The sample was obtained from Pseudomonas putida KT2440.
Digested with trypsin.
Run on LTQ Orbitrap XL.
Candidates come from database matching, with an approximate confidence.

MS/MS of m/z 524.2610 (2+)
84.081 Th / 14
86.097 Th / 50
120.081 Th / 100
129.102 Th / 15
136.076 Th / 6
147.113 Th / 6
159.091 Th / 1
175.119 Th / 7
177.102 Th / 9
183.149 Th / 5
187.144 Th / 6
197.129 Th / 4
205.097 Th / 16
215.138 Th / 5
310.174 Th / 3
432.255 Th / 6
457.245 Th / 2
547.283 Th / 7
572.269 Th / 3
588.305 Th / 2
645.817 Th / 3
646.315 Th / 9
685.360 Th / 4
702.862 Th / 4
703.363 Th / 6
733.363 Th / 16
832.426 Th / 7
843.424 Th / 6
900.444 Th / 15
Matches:
* FGSALDFYK (99%)
Modified residues: none; Calculated mass: 1046.5073 Da; Precursor mass error: +0.1 ppm; Matched intensity: 74%; From protein: Uncharacterized protein (PP_2292, Q88KJ8); Protein positions: 196-204; Observed mass: 1046.507 Da; Residues the ladder does not order: S3-A4
Peak labels:
| m/z | ion |
|---|---|
| 84.081 | immonium K-NH3 |
| 86.097 | immonium L/I |
| 120.081 | immonium F |
| 129.102 | y1-H2O |
| 136.076 | immonium Y |
| 147.113 | y1 |
| 177.102 | a2 |
| 205.097 | b2 |
| 310.174 | y2 |
| 457.245 | y3 |
| 572.269 | y4 |
| 685.360 | y5 |
| 843.424 | y7 |
| 900.444 | y8 |